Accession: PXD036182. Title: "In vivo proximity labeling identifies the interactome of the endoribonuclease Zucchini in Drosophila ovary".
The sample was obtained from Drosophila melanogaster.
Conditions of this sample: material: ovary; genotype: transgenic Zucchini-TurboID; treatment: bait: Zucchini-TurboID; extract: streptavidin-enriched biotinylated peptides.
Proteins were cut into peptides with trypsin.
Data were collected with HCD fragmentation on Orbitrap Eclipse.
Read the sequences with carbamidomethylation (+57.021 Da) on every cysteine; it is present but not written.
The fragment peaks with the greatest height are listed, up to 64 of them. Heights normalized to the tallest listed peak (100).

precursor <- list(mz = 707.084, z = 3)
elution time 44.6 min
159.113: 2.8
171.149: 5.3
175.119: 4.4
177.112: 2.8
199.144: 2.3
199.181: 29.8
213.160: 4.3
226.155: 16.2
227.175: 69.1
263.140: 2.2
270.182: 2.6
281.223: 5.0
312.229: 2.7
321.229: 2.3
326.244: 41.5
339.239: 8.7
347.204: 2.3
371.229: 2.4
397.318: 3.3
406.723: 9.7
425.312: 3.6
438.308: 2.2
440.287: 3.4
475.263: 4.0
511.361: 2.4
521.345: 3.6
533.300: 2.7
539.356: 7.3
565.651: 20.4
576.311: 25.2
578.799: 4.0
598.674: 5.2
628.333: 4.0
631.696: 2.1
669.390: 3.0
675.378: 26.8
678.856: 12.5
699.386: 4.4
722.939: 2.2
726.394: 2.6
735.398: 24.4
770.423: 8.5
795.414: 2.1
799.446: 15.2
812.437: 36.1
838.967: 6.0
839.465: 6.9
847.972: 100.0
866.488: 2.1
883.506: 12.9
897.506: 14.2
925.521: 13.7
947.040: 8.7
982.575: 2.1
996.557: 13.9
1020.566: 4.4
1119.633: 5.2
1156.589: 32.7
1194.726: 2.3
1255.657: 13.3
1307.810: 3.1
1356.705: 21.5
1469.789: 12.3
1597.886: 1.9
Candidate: LLVVPKLTVCALHVTQTAR, probability 99%
PTMs: only the fixed ones
Calculated mass: 2118.2347 Da
Matched intensity: 88%
Backbone bonds with an ion: 17 of 18
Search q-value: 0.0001
Organism: Drosophila melanogaster
Order taken from the database: T17-A18
Fragment annotation: internal-VV-CO 171.149; y1 175.119; internal-VV 199.144; a2 199.181; internal-LV 213.160; internal-PK 226.155; b2 227.175; internal-LVV 312.229; b3 326.244; internal-PKL 339.239; y3 347.204; a4 397.318; y7²⁺ 406.723; b4 425.312; internal-VPKL 438.308; internal-PKLT 440.287; y4 475.263; internal-PKLTV 539.356; y5 576.311; y10²⁺ 578.799; y16³⁺ 598.674; y11²⁺ 628.333; y17³⁺ 631.696; y18³⁺ 669.390; y6 675.378; y12²⁺ 678.856; internal-PKLTVC 699.386; b13²⁺ 722.939; y13-H2O²⁺ 726.394; y13²⁺ 735.398; y7-NH3 795.414; y14²⁺ 799.446; y7 812.437; y15-H2O²⁺ 838.967; y15-NH3²⁺ 839.465; y15²⁺ 847.972; y16²⁺ 897.506; y8 925.521; y17²⁺ 947.040; y9 996.557; y10 1156.589; b11 1194.726; y11 1255.657; b12 1307.810; y12 1356.705; y13 1469.789; y14 1597.886